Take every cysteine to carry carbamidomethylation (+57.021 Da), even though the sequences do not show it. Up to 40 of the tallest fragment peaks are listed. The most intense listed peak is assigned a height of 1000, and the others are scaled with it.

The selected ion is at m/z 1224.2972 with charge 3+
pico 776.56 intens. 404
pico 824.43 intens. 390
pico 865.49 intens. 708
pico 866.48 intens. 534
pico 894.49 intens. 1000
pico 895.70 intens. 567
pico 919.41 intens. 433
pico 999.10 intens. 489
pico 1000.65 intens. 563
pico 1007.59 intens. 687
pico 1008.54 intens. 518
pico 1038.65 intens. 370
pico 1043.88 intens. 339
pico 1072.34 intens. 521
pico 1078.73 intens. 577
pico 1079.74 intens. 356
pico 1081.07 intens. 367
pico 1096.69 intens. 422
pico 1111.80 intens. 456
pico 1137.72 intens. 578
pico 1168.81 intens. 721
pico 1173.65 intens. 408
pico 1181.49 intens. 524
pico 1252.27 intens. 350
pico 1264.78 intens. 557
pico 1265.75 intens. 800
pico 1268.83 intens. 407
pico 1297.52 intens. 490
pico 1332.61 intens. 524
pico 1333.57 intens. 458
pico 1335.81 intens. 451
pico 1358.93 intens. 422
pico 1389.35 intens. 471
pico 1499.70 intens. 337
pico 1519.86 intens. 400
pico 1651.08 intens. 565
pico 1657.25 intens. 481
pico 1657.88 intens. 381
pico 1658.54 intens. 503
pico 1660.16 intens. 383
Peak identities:
894.49: y8
1007.59: y9
1078.73: y10
1264.78: y11
1335.81: y12
1038.65: b10
1137.72: b11
776.56: b14^2
1111.80: b22^2
1332.61: b26^2
1008.54: y9 M+1
1079.74: y10 M+1
Shortlist:
1) N[+0.9840]ARPIVVDATVYHNAGAGDVAELAWAIATGVEYVR with an M+1 precursor | possible, 40%
2) N[+0.9840]ARPIVVDATVYHN[+0.9840]AGAGDVAELAWAIATGVEYVR | possible, 40%
The extra dalton could be deamidation or an isotope peak.
Neutral mass: 3669.870 Da (M+1 peak)

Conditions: In terms of species, the sample is from Cutibacterium granulosum DSM 20700. Enzyme: trypsin. Recorded with CID fragmentation (instrument: Orbitrap Fusion Lumos). Expect fragment mass errors of up to 0.5 m/z.